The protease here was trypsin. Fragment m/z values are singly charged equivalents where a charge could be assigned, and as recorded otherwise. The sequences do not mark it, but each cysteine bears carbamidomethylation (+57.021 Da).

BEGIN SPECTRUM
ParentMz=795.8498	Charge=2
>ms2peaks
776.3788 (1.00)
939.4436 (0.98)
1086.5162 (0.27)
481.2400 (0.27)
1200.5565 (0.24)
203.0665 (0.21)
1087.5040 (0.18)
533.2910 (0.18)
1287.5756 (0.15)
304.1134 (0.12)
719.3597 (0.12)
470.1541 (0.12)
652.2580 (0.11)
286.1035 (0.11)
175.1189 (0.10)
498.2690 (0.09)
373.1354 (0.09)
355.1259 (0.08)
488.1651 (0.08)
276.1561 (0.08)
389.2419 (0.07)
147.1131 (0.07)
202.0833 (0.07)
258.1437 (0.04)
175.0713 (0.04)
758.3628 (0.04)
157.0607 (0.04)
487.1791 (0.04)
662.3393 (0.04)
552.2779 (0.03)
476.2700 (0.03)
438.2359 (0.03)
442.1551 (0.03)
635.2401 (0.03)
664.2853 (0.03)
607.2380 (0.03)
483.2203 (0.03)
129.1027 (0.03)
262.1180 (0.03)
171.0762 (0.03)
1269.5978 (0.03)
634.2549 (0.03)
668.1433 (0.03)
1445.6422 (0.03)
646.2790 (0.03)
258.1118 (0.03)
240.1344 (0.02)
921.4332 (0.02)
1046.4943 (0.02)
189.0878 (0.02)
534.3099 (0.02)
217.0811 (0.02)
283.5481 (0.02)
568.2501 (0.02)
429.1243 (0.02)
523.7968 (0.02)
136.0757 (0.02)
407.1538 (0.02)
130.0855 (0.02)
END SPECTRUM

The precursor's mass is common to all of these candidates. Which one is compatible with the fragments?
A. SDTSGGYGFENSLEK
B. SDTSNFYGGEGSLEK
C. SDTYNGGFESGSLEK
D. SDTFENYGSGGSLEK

B
b and y ions that find a matching peak: 10 for A, 15 for B, 8 for C and 8 for D.

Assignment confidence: high
Ions assigned:
y1-18: 129.1027
y1-17: 130.0855
imm Y: 136.0757
y1: 147.1131
internal TS-18: 171.0762
a2: 175.0713
internal TS: 189.0878
internal SN: 202.0833
b2: 203.0665
internal DT: 217.0811
y2-18: 258.1437
internal NF: 262.1180
y2: 276.1561
b3-18: 286.1035
b3: 304.1134
b4-18: 373.1354
y3: 389.2419
internal YGGE: 407.1538
y4: 476.2700
b5-18: 487.1791
b5-17: 488.1651
y5: 533.2910
b6-18: 634.2549
b6-17: 635.2401
b6: 652.2580
y6: 662.3393
y7: 719.3597
y8-18: 758.3628
y8: 776.3788
y9-18: 921.4332
y9: 939.4436
y10: 1086.5162
y11: 1200.5565
y12: 1287.5756